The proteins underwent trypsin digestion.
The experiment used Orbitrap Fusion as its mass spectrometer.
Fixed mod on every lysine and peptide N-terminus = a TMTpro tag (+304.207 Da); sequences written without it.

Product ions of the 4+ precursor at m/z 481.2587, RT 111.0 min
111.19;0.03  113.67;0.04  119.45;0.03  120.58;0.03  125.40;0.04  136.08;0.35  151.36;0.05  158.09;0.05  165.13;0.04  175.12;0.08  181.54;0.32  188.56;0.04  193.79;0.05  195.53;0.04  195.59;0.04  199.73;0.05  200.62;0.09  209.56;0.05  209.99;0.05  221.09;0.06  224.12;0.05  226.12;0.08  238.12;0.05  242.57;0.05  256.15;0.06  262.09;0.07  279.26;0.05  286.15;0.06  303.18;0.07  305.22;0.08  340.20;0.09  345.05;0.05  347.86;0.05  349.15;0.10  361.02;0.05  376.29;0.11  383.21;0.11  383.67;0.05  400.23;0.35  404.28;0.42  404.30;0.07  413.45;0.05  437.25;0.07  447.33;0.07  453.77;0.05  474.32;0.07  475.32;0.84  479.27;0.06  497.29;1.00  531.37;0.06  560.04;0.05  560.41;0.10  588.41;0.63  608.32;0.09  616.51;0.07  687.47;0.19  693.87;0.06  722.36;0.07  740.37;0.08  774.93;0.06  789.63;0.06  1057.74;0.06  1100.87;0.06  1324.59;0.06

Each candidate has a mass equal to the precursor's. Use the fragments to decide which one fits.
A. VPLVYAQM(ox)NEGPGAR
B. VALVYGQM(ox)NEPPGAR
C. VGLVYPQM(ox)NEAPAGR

Option B: VALVYGQM(ox)NEPPGAR. The number of matched b and y ions is 5 for A, 10 for B and 5 for C.

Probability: 0.99
Ion assignments:
497.29	y5
475.32	b2
588.41	b3
404.28	b1
400.23	y4
136.08	imm Y
687.47	b4
383.21	y4-NH3
376.29	a1
349.15	int(YGQ)
560.41	a3
608.32	y6-H2O
200.62	y4 2+
226.12	int(PGA)
740.37	y7
305.22	whole tag
175.12	y1
447.33	a2
262.09	int(M(ox)N)
303.18	y3
722.36	y7-H2O
286.15	y3-NH3
221.09	int(YG)
158.09	y1-NH3